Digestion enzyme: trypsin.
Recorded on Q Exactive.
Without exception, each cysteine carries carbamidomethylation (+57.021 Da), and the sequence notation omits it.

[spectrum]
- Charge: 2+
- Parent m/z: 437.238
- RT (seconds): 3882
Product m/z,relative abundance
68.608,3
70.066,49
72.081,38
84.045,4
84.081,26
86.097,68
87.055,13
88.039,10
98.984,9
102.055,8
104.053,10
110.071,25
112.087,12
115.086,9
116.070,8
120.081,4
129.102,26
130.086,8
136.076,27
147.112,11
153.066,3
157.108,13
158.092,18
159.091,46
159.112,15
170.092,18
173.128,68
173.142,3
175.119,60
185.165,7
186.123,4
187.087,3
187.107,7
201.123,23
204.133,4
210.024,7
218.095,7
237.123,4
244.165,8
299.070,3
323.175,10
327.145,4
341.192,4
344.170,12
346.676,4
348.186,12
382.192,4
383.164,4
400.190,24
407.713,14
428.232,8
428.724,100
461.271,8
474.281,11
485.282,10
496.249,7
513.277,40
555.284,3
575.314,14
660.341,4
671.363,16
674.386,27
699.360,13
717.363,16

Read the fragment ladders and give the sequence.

From precursor m/z 437.238 and charge 2+, the neutral mass comes to 872.461 Da.

Beginning at water plus a proton (19.018), read the y ions from the C-terminus:
y1 175.119: +156.101 = R
y3 474.281: +299.162 = a gap (could be L/I + W, in either order)
y 660.341: +186.060 = a gap (could be W, or A + D, or E + G, in either order)
y 717.363: +57.022 = G
MH+ minus the last y ion: 156.11 = R

b series (read from the N-terminus; start 1.007, a proton):
b 400.190: +399.183 = an unassigned stretch
b 513.277: +113.087 = L/I
b 699.360: +186.083 = W
The gap from the last b ion to the whole peptide (MH+, less water) is 156.10, which corresponds to R

What the steps support is RG<gap 186.060>LWR; they leave the rest open. Any L could be I.

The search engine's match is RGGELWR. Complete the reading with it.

186.060: GE, 186.064 by calculation
Calculated mass 872.462 Da; observed 872.461 Da.

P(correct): 0.99
Annotation: 175.119: y(1) | 474.281: y(3) | 660.341: y(5) | 717.363: y(6) | 400.190: b(4) | 513.277: b(5) | 699.360: b(6) | 157.108: y(1)-H2O | 158.092: y(1)-NH3 | 344.170: y(2)-NH3 | 383.164: b(4)-NH3 | 496.249: b(5)-NH3 | 485.282: a(5) | 671.363: a(6) | 428.232: precursor-H2O²⁺ | 428.724: precursor-NH3²⁺ | 84.045: imm E-H2O | 86.097: imm L/I | 102.055: imm E | 112.087: imm R-NH3 | 159.091: imm W